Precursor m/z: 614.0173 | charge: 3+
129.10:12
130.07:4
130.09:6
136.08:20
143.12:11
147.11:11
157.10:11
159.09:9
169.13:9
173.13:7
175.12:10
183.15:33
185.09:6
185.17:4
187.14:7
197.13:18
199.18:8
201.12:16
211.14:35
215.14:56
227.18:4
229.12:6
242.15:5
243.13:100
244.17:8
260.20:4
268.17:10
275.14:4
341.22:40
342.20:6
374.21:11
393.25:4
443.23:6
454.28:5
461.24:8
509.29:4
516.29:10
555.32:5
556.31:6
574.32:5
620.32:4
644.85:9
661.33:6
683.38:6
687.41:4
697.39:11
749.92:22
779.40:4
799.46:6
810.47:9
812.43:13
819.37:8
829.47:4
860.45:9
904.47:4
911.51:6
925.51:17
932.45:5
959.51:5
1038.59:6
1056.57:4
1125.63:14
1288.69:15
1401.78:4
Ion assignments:
- 147.11: y1
- 260.20: y2
- 454.28: y3
- 555.32: y4
- 683.38: y5
- 812.43: y6
- 925.51: y7
- 1038.59: y8
- 1125.63: y9
- 1288.69: y10
- 644.85: y10(2+)
- 1401.78: y11
- 749.92: y12(2+)
- 799.46: y13(2+)
- 243.13: b2
- 342.20: b3
- 129.10: y1-H2O
- 130.09: y1-NH3
- 697.39: b6-H2O
- 215.14: a2
- 169.13: internal-VP-CO
- 173.13: internal-SL-CO
- 183.15: internal-PL-CO
- 197.13: internal-VP
- 199.18: internal-LL-CO
- 201.12: internal-SL
- 211.14: internal-PL
- 227.18: internal-LL
- 229.12: internal-EV
- 374.21: internal-PLY
- 461.24: internal-PLYS
- 574.32: internal-PLYSL
- 687.41: internal-PLYSLL
- 136.08: immonium Y
Top hit: IEVPLYSLLEQTH[Carbamidomethyl]LK (90%)
Monoisotopic mass: 1839.0142 Da; Share of listed intensity explained: 69%; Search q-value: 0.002; Stretches of unproven order: I1-E2

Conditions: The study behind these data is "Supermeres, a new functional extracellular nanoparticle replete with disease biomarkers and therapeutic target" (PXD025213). Sample from Homo sapiens. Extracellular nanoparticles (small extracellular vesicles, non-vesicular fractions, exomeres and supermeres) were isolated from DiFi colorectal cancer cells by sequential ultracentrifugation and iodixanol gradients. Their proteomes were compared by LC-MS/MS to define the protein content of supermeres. The proteins had been digested by trypsin. Mass spectrometer: Q Exactive Plus. Fragmentation method: HCD.